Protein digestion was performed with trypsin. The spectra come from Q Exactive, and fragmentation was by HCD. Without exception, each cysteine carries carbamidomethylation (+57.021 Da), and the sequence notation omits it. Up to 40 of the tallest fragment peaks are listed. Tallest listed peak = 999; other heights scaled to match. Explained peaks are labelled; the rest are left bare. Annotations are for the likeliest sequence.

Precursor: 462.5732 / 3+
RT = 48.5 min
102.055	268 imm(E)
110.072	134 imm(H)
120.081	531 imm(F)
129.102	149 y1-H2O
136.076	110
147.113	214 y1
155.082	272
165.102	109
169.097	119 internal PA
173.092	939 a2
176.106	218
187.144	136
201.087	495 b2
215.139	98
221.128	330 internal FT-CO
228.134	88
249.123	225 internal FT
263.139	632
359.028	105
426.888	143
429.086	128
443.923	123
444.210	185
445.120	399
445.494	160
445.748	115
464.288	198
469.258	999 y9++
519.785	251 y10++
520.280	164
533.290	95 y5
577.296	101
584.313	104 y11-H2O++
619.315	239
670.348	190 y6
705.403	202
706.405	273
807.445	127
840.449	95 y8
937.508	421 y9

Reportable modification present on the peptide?
No, there is none to report.

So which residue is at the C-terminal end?
Lysine, i.e. K.

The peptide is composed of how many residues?
Residues: 13.

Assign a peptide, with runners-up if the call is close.
AEFTPAVHASLDK
Posterior probability: 0.99
Other contenders: none

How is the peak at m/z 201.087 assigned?
The ion observed at m/z 201.087 is b2. It represents the first 2 residues (AE), charge 1+.